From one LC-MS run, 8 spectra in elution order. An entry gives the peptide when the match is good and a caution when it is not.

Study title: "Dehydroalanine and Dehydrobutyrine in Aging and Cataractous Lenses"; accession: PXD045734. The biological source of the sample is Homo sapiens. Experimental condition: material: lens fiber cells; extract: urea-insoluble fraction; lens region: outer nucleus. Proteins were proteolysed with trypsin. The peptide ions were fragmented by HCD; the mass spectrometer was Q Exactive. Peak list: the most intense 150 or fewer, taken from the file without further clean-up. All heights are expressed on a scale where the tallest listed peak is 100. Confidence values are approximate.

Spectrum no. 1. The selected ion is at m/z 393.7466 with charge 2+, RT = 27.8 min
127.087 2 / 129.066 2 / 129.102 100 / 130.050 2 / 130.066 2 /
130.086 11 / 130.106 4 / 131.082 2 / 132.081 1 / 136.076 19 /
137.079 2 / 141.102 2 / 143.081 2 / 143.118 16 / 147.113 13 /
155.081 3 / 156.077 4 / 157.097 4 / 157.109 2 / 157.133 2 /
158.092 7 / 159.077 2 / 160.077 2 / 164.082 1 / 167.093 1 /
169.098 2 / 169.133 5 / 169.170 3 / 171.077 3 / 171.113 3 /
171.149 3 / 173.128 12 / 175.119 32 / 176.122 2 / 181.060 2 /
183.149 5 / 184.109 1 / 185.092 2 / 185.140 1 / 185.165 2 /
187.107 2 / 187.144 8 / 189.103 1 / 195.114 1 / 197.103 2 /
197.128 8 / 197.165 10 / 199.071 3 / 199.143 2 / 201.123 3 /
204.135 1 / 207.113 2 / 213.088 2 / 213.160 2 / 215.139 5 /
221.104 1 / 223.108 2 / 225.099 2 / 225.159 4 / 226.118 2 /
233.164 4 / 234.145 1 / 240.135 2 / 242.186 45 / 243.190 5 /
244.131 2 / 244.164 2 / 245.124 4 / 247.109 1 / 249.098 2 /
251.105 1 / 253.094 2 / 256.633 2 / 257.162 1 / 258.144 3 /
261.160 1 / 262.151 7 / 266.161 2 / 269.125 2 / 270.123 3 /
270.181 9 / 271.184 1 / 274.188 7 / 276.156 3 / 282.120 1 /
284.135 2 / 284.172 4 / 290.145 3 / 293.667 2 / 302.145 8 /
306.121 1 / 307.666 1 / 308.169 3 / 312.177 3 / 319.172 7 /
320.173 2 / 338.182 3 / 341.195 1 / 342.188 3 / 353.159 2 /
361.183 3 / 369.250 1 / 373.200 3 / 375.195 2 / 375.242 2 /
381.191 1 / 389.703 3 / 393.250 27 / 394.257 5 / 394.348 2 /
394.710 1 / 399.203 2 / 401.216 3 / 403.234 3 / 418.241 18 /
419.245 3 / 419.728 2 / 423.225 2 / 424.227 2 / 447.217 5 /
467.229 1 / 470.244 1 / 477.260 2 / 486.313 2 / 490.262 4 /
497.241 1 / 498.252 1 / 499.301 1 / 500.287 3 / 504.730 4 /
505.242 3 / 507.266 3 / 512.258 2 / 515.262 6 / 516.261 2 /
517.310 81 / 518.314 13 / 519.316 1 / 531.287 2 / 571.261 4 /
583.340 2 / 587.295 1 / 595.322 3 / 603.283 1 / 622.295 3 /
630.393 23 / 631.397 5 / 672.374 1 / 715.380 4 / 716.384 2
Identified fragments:
y1 +R: 175.119
y2 +S: 262.151
y3 +G: 319.172
y4 +V: 418.241
y5 +V: 517.310
y6 +I: 630.393
b1 +[Carbamidomethyl]-V: 157.097
b2 +I: 270.181
b3 +V: 369.250
y1-H2O: 157.109
y1-NH3: 158.092
y2-NH3: 245.124
y3-NH3: 302.145
y4-NH3: 401.216
y5-H2O: 499.301
y5-NH3: 500.287
a1: 129.102
a2: 242.186
int VV-CO: 171.149
int IV-CO: 185.165
int VV: 199.143
int IV: 213.160
int VGS-H2O: 226.118
int VGS: 244.131
y1+i: 176.122
a2+i: 243.190
b2+i: 271.184
y3+i: 320.173
y4+i: 419.245
y5+i: 518.314
y5+2i: 519.316
y6+i: 631.397
Candidates, best first: {"[Carbamidomethyl]-VIVVGSR": 0.90}
Modified residues: carbamidomethylation on the N-terminus

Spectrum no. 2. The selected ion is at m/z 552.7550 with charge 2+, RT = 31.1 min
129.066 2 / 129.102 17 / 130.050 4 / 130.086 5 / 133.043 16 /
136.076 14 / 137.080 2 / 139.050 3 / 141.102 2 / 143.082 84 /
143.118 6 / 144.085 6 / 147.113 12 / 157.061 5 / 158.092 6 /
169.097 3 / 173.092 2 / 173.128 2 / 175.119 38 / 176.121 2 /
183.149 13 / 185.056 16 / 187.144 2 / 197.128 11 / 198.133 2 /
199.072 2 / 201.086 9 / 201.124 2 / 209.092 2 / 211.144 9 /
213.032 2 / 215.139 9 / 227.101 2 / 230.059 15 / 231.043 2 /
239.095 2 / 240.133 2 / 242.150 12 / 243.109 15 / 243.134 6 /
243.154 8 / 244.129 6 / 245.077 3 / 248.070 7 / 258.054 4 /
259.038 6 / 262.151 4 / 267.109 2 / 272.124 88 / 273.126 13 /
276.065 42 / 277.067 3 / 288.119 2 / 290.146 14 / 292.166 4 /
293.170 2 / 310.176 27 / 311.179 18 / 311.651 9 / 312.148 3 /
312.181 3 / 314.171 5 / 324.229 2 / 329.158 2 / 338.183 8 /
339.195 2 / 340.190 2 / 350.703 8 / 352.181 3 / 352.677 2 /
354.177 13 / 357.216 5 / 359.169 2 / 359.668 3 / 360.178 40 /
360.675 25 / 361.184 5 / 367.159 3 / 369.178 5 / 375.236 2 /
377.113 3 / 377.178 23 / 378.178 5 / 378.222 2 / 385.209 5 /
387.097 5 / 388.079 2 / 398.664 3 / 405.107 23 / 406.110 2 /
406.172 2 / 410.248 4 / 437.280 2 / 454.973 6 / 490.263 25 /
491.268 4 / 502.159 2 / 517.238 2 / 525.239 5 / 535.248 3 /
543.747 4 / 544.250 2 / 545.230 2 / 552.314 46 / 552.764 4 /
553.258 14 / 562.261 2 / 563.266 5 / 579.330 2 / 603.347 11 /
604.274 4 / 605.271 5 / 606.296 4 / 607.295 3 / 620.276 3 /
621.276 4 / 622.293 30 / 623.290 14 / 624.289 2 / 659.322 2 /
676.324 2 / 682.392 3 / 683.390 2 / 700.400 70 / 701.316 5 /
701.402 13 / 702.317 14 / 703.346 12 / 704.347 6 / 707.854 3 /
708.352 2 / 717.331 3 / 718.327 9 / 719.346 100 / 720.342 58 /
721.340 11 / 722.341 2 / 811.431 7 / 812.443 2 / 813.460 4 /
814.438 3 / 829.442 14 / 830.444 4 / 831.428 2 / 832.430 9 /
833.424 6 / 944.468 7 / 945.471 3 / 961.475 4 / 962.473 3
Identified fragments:
y1 +R: 175.119
y2 +N[Deamidated]: 290.146
y3 +S: 377.178
y4 +L: 490.263
y5 +I: 603.347
y6 +P: 700.400
y6^2: 350.703
y7 +E: 829.442
y8 +D: 944.468
b2 +C[Carbamidomethyl]D: 276.065
b3 +E: 405.107
b4 +P: 502.159
y1-NH3: 158.092
y3-H2O: 359.169
y6-H2O: 682.392
y7-H2O: 811.431
b2-H2O: 258.054
b3-H2O: 387.097
a1: 133.043
a2: 248.070
a3: 377.113
parent-H2O^2: 543.747
int PIL: 324.229
y1+i: 176.121
b2+i: 277.067
y3+i: 378.178
b3+i: 406.110
y4+i: 491.268
parent-H2O^2+i: 544.250
y6-H2O+i: 683.390
y6+i: 701.402
y7+i: 830.444
y8+i: 945.471
Candidates, best first: {"C[Carbamidomethyl]DEPILSN[Deamidated]R": 0.99}
Modified residues: carbamidomethylation on C1 and deamidation on N8

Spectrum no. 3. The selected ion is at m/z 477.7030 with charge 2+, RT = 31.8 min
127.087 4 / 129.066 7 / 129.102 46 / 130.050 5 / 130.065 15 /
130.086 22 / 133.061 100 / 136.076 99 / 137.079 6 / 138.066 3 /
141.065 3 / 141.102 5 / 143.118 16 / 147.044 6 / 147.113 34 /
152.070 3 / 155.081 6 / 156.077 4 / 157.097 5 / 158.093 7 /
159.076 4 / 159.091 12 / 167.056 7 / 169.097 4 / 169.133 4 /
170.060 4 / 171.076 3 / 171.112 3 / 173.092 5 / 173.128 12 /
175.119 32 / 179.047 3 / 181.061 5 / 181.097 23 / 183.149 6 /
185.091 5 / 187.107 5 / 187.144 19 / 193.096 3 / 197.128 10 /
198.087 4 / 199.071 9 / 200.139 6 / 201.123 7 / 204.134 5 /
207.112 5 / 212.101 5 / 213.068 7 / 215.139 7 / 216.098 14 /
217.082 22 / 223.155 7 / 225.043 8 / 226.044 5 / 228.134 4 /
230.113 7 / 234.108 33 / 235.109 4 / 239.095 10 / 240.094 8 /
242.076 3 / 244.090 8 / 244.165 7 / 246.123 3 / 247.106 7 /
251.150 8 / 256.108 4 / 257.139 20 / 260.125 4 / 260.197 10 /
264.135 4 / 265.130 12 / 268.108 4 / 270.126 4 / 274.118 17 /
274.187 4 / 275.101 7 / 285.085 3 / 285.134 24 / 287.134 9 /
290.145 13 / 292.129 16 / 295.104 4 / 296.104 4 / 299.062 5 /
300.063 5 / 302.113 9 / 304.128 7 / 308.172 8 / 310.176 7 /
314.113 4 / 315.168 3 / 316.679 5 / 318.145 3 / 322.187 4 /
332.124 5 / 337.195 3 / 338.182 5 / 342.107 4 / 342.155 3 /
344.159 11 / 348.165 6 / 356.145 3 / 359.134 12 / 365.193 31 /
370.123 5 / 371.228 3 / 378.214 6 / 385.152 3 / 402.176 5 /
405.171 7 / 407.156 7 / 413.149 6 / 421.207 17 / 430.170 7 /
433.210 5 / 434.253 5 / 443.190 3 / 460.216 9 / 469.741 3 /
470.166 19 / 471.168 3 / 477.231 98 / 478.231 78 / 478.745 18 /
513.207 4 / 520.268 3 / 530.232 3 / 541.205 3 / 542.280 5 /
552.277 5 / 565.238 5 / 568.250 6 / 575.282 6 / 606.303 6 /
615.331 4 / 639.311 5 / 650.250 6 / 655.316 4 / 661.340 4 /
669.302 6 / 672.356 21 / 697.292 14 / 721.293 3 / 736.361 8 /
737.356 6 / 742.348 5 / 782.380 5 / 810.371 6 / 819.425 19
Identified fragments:
y1 +N: 133.061
y2 +T: 234.108
b2 +YQ: 292.129
b3 +D: 407.156
b5 +WG: 650.250
b6 +A: 721.293
y2-H2O: 216.098
y2-NH3: 217.082
y3-H2O: 287.134
y4-H2O: 344.159
y5-H2O: 530.232
b2-H2O: 274.118
b2-NH3: 275.101
a2: 264.135
int GAT-H2O: 212.101
int GAT: 230.113
int DWG: 359.134
int QDW: 430.170
immonium Y: 136.076
immonium W: 159.091
immonium Y+i: 137.079
y2+i: 235.109
Candidates, best first: {"YQDWGATN": 0.95}
Modified residues: none

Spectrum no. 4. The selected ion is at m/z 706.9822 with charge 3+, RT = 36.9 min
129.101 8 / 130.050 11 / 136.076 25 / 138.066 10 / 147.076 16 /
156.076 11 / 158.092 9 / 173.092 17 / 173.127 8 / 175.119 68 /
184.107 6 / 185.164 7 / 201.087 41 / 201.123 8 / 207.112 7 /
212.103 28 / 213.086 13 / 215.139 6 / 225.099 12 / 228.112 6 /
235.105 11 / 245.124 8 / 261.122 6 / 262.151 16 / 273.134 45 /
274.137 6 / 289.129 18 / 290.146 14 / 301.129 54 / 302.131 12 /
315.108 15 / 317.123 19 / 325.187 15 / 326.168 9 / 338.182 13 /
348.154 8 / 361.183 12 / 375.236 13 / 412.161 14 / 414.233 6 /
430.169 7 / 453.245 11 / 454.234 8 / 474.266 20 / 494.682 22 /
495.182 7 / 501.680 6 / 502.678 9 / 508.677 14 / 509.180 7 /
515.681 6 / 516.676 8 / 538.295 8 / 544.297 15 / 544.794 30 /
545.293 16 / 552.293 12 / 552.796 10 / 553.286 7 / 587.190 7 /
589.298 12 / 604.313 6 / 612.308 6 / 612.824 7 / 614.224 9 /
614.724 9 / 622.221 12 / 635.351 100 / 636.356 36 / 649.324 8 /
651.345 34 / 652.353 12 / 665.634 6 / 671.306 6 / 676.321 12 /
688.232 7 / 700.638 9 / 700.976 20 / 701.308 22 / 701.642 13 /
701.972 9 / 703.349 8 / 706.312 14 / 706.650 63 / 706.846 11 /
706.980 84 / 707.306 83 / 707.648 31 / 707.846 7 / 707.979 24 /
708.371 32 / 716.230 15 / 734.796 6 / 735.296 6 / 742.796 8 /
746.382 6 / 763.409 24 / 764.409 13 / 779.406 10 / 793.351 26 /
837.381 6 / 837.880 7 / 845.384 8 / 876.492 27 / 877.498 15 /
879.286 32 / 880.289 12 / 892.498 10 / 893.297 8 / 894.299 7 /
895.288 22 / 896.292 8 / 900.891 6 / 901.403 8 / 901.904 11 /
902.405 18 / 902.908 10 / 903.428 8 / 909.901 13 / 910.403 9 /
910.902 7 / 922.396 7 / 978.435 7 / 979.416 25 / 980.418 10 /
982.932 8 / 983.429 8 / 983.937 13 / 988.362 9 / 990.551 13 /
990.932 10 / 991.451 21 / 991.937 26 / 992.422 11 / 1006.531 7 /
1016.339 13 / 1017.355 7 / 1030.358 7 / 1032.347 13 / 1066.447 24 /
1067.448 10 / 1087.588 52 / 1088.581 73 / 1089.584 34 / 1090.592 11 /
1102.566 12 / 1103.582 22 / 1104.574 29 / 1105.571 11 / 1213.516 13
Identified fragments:
y1 +R: 175.119
y2 +S: 262.151
y3 +L: 375.236
y4 +Y: 538.295
y5 +P: 635.351
y6 +Q: 763.409
y7 +L: 876.492
y9 +PN: 1087.588
y9^2: 544.297
y14^2: 845.384
y15^2 +E: 909.901
b2 +HY: 301.129
b3 +E: 430.169
b7: 879.286
b8 +H[Oxidation]: 1032.347
b8^2: 516.676
b10^2 +PN: 622.221
b12^2 +LQ: 742.796
y1-NH3: 158.092
y2-NH3: 245.124
y6-NH3: 746.382
y10-NH3^2: 612.308
y15-H2O^2: 900.891
y15-NH3^2: 901.403
y16-NH3^2: 982.932
b3-H2O: 412.161
a2: 273.134
parent-H2O^3: 700.976
parent^3: 706.980
int PNL: 325.187
int PNLQ: 453.245
immonium Y: 136.076
a2+i: 274.137
b2+i: 302.131
y5+i: 636.356
parent-H2O^3+i: 701.308
parent-H2O^3+2i: 701.642
parent-H2O^3+3i: 701.972
y6+i: 764.409
y7+i: 877.498
b7+i: 880.289
y15-NH3^2+i: 901.904
y15-NH3^2+2i: 902.405
y15-NH3^2+3i: 902.908
y15^2+i: 910.403
y15^2+2i: 910.902
y16-NH3^2+i: 983.429
y16-NH3^2+2i: 983.937
Candidates, best first: {"HYEC[Carbamidomethyl]SSDH[Oxidation]PNLQPYLSR": 0.35}

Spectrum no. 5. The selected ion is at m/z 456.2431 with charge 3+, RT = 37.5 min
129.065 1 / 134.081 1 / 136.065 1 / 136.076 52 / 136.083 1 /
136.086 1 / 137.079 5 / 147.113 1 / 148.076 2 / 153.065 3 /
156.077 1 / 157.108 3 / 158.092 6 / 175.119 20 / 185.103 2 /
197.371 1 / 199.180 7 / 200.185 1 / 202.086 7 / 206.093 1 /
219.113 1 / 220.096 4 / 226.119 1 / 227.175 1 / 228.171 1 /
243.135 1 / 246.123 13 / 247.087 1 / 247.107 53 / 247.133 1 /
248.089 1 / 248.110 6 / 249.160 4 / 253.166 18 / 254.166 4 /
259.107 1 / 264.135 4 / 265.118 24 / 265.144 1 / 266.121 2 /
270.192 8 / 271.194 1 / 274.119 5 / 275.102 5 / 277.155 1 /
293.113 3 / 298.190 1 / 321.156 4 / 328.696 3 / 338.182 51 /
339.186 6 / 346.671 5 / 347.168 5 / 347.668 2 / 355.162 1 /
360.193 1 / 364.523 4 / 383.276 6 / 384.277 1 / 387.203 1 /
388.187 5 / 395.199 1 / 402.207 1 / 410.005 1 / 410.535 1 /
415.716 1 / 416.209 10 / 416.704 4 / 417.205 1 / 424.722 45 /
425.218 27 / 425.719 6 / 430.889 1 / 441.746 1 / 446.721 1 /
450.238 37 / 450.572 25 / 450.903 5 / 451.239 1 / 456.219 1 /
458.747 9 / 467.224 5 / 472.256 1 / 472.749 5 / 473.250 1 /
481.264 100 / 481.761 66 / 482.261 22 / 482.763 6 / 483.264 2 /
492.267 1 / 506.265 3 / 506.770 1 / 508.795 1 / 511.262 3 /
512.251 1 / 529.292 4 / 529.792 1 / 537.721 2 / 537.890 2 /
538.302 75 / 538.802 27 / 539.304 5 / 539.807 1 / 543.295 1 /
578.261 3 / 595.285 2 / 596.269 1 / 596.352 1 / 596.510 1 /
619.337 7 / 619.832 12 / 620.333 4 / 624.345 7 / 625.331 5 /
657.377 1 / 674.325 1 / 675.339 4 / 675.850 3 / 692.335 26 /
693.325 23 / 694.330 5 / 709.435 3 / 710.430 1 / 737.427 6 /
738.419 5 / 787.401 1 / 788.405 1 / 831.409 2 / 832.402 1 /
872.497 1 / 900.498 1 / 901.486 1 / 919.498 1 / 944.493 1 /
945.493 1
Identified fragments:
y1 +R: 175.119
y2 +Y: 338.182
y3 +E: 467.224
y4 +Q: 595.285
y5 +P: 692.335
y5^2: 346.671
y6^2 +R: 424.722
y7^2 +L: 481.264
y9^2 +YL: 619.337
b2 +Q[Deamidated]Y: 293.113
b7: 900.498
y1-H2O: 157.108
y1-NH3: 158.092
y2-NH3: 321.156
y4-NH3: 578.261
y5-H2O: 674.325
y6-NH3: 831.409
y6-H2O^2: 415.716
y6-NH3^2: 416.209
y7-NH3: 944.493
y7-H2O^2: 472.256
y7-NH3^2: 472.749
y8-NH3^2: 529.292
b2-H2O: 275.102
b3-H2O: 388.187
b5-H2O: 657.377
b7-H2O^2: 441.746
b8-H2O^2: 506.265
a2: 265.118
a7: 872.497
parent-H2O^3: 450.238
int LL-CO: 199.180
int PQ: 226.119
int LL: 227.175
int YL-CO: 249.160
int LR: 270.192
int YL: 277.155
int PQE: 355.162
int LLR: 383.276
int RPQE: 511.262
immonium Y: 136.076
immonium Y+i: 137.079
int LL-CO+i: 200.185
a2+i: 266.121
int LR+i: 271.194
y2+i: 339.186
int LLR+i: 384.277
parent-H2O^3+i: 450.572
parent-H2O^3+2i: 450.903
parent-H2O^3+3i: 451.239
y7-NH3^2+i: 473.250
y7^2+i: 481.761
y7^2+2i: 482.261
y7^2+3i: 482.763
b8-H2O^2+i: 506.770
y8-NH3^2+i: 529.792
y7-NH3+i: 945.493
Candidates, best first: {"Q[Deamidated]YLLRPQEYR": 0.85}
Modified residues: deamidation on Q1

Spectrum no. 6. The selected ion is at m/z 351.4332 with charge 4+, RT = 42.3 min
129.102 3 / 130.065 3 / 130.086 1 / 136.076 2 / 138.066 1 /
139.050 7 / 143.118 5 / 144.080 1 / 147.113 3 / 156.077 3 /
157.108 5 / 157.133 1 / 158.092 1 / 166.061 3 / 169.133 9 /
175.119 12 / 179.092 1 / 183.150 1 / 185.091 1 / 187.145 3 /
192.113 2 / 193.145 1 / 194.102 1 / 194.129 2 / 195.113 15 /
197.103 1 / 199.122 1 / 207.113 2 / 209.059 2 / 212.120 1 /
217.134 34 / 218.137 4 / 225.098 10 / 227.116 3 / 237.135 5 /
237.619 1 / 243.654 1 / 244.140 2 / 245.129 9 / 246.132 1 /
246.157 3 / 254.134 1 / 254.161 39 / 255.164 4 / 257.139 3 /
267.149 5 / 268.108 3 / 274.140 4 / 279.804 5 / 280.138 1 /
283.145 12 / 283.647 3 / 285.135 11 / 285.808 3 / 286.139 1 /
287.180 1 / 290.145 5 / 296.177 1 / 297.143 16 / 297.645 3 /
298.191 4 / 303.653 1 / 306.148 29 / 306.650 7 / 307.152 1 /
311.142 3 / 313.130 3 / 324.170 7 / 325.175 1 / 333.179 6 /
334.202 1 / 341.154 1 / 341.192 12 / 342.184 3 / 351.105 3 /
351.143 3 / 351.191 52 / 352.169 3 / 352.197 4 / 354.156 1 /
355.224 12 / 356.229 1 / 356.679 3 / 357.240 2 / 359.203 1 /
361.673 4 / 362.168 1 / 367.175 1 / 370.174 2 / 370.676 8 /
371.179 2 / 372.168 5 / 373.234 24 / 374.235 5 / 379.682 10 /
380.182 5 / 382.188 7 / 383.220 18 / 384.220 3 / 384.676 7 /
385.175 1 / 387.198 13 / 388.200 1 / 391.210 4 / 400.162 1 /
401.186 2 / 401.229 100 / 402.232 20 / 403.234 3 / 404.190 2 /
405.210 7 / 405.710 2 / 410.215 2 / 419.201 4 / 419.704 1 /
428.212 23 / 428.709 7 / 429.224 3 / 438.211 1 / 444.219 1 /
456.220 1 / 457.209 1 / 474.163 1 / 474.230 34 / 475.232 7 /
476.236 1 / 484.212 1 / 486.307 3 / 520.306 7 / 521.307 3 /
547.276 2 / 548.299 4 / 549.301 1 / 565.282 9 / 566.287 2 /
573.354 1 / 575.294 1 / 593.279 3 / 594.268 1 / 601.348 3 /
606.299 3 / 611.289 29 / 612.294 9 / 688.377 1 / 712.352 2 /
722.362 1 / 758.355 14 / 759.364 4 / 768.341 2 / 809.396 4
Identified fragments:
y1 +R: 175.119
y2 +S[Formyl]: 290.145
y3 +P: 387.198
y3^2: 194.102
y4 +S: 474.230
y4^2: 237.619
y5 +H: 611.289
y5^2: 306.148
y6 +F: 758.355
y6^2: 379.682
y7^2 +P: 428.212
y7^3: 285.808
b2 +RP: 254.161
b3 +F: 401.229
b4 +F: 548.299
y1-H2O: 157.108
y1-NH3: 158.092
y3-NH3: 370.174
y4-H2O: 456.220
y4-NH3: 457.209
y5-H2O: 593.279
y5-NH3: 594.268
y5-H2O^2: 297.143
y6-H2O^2: 370.676
y7-H2O^2: 419.201
b2-NH3: 237.135
b3-H2O: 383.220
b3-H2O^2: 192.113
a3: 373.234
a4: 520.306
int SP: 185.091
int HS-CO: 197.103
int PF-CO: 217.134
int HS: 225.098
int PF: 245.129
int FH-CO: 257.139
int FH: 285.135
int FHS-H2O: 354.156
int FHS: 372.168
int PFH: 382.188
int PF-CO+i: 218.137
int PF+i: 246.132
b2+i: 255.164
y7^3+i: 286.139
y5-H2O^2+i: 297.645
y5^2+i: 306.650
y5^2+2i: 307.152
y6-H2O^2+i: 371.179
a3+i: 374.235
y6^2+i: 380.182
b3-H2O+i: 384.220
y3+i: 388.200
b3+i: 402.232
b3+2i: 403.234
y7-H2O^2+i: 419.704
y4+i: 475.232
y4+2i: 476.236
a4+i: 521.307
b4+i: 549.301
y5+i: 612.294
y6+i: 759.364
Candidates, best first: {"RPFFPFHSPS[Formyl]R": 0.90}
Modified residues: formylation on S10

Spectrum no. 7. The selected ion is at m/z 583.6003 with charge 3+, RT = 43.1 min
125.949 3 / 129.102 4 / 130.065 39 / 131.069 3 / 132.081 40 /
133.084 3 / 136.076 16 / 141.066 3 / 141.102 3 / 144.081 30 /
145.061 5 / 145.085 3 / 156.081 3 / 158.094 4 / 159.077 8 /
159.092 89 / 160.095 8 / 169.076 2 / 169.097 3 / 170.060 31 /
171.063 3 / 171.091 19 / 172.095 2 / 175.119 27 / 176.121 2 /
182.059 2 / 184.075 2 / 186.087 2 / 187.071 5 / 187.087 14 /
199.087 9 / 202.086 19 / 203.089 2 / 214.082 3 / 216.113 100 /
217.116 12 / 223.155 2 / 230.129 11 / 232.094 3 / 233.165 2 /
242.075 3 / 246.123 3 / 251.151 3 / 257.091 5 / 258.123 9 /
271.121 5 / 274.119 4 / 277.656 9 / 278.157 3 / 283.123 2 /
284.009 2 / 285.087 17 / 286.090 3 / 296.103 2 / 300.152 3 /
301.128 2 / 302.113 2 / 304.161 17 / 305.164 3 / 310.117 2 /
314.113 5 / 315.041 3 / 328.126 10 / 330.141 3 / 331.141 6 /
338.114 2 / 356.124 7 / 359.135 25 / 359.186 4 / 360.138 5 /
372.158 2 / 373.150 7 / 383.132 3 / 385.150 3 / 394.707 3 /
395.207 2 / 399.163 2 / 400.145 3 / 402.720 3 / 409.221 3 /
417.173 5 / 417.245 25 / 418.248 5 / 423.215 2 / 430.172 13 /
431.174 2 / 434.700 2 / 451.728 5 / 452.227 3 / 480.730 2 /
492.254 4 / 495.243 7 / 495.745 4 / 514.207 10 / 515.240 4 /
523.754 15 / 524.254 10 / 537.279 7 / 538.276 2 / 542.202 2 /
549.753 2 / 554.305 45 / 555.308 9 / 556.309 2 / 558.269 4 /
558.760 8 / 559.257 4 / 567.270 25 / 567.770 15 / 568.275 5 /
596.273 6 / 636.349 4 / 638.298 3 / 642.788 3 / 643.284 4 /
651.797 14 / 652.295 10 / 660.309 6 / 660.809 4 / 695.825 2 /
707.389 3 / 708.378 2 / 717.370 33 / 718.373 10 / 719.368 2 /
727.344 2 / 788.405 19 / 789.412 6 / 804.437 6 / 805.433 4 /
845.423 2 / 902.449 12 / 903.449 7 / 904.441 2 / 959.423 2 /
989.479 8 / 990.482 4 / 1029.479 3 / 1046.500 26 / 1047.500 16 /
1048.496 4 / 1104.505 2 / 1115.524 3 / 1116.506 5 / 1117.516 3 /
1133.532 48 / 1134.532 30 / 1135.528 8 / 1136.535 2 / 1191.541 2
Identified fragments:
y1 +R: 175.119
y2 +E: 304.161
y3 +I: 417.245
y4 +H: 554.305
y4^2: 277.656
y5 +Y: 717.370
y5^2: 359.186
y6 +A: 788.405
y6^2: 394.707
y7 +N: 902.449
y7^2: 451.728
y8 +S: 989.479
y8^2: 495.243
y9 +G: 1046.500
y9^2: 523.754
y10 +S: 1133.532
y10^2: 567.270
y11^2 +W: 660.309
y12^2 +A: 695.825
b2 +[Carbamidomethyl]-WD: 359.135
b3 +A: 430.172
y1-NH3: 158.094
y4-NH3: 537.279
y9-NH3: 1029.479
y9-NH3^2: 515.240
y10-H2O: 1115.524
y10-NH3: 1116.506
y10-H2O^2: 558.269
y10-NH3^2: 558.760
y11-NH3^2: 651.797
a1: 216.113
a2: 331.141
int SG: 145.061
int DA-CO: 159.077
int NA: 186.087
int DA: 187.071
int SGS-H2O: 214.082
int HI-CO: 223.155
int AW-CO: 230.129
int SGS: 232.094
int WS-CO: 246.123
int HI: 251.151
int AW: 258.123
int WS: 274.119
int YH: 301.128
int GSNA: 330.141
int DAW: 373.150
immonium Y: 136.076
immonium W: 159.092
immonium W+i: 160.095
y1+i: 176.121
a1+i: 217.116
y4^2+i: 278.157
y2+i: 305.164
b2+i: 360.138
y6^2+i: 395.207
y3+i: 418.248
b3+i: 431.174
y7^2+i: 452.227
y8^2+i: 495.745
y9^2+i: 524.254
y4+i: 555.308
y4+2i: 556.309
y10-NH3^2+i: 559.257
y10^2+i: 567.770
y10^2+2i: 568.275
y11-NH3^2+i: 652.295
y11^2+i: 660.809
y5+i: 718.373
y6+i: 789.412
y7+i: 903.449
y8+i: 990.482
y9+i: 1047.500
y9+2i: 1048.496
y10-NH3+i: 1117.516
y10+i: 1134.532
y10+2i: 1135.528
y10+3i: 1136.535
Candidates, best first: {"[Carbamidomethyl]-WDAWSGSNAYHIER": 0.35, "WD[Carbamidomethyl]AWSGSNAYHIER": 0.35}
Localization is not certain.

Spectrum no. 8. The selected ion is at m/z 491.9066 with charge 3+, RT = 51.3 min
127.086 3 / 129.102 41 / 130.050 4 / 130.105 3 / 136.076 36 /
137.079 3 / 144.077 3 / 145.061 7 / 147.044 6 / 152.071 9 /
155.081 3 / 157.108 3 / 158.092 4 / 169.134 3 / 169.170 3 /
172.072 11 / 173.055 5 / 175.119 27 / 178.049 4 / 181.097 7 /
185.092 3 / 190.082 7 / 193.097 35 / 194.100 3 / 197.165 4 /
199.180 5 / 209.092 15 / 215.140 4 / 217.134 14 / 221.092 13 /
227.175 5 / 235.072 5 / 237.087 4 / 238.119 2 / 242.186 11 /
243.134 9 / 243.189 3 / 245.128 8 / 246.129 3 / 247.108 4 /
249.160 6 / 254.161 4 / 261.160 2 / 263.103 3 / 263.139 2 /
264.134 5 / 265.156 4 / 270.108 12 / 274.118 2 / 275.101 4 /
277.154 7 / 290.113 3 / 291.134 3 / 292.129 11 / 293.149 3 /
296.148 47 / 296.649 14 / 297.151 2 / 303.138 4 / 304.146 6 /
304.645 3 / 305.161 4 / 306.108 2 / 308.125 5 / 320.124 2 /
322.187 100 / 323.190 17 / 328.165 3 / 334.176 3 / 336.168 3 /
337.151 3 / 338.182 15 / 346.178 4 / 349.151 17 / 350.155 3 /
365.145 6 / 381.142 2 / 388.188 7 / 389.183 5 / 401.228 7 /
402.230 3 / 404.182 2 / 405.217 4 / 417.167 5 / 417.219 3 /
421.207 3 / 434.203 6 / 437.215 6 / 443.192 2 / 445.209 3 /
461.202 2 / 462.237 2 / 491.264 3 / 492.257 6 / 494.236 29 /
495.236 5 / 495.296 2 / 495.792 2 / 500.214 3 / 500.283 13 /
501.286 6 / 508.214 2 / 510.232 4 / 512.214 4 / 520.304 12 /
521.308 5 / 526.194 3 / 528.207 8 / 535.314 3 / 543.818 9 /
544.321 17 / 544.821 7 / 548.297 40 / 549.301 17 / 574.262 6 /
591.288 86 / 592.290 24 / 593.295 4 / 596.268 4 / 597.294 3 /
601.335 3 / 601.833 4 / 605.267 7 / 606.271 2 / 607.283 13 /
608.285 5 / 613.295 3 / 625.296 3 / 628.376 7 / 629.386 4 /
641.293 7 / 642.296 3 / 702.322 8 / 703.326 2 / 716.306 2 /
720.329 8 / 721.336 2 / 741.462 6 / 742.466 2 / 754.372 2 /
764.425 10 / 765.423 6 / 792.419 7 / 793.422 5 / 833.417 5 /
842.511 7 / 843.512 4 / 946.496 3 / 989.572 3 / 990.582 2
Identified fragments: no assignments
Candidates, best first: unidentified